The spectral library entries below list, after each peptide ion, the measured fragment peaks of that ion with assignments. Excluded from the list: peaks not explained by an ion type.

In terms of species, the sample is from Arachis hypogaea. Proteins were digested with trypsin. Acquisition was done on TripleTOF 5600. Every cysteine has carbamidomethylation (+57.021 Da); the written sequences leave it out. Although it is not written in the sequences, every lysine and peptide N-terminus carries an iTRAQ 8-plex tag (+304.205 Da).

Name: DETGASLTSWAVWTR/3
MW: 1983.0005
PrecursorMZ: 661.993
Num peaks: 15
159.090 781 immonium W
175.120 735 y1
259.137 310 y2-NH3
420.241 893 b1
445.224 348 y3-NH3
521.291 202 a2
549.283 655 b2
561.314 344 y4
632.358 505 y5
650.328 498 b3
707.341 707 b4
818.430 727 y6
905.462 742 y7
1006.530 999 y8
1148.576 431 b9-H2O
Estimated confidence: confident, 99%

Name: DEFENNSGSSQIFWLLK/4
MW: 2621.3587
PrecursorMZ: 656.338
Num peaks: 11
420.245 364 b1
451.318 999 y1
521.286 113 a2
549.274 298 b2
677.484 212 y3
696.353 114 b3
825.385 379 b4
863.565 90 y4
939.429 254 b5
1010.623 69 y5
1053.490 85 b6
Estimated confidence: confident, 99%